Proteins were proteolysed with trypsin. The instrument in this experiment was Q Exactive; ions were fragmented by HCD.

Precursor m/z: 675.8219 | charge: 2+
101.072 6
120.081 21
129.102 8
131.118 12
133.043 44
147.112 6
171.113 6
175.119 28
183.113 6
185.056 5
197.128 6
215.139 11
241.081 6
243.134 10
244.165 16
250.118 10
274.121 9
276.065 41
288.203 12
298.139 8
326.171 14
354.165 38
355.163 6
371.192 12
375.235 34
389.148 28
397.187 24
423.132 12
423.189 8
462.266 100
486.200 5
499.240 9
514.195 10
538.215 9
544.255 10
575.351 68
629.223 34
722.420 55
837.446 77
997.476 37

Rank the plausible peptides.
(-17.03)-QELC(+57.02)DFLSSLR - high, 99%

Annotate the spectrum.
| m/z | ion |
|---|---|
| 175.119 | y1 |
| 288.203 | y2 |
| 375.235 | y3 |
| 462.266 | y4 |
| 575.351 | y5 |
| 722.420 | y6 |
| 837.446 | y7 |
| 997.476 | y8 |
| 499.240 | y8++ |
| 241.081 | b2 |
| 354.165 | b3 |
| 514.195 | b4 |
| 629.223 | b5 |
| 326.171 | a3 |
| 486.200 | a4 |
| 215.139 | internal EL-CO |
| 243.134 | internal EL |
| 274.121 | internal LC(+57.02) |
| 276.065 | internal C(+57.02)D |
| 389.148 | internal LC(+57.02)D |
| 423.132 | internal C(+57.02)DF |
| 101.072 | imm Q |
| 120.081 | imm F |
| 133.043 | imm C(cam) |

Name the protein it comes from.
Uncharacterized protein (PSYICH_LOCUS2959, A0A9P0G473), residues 174 to 184.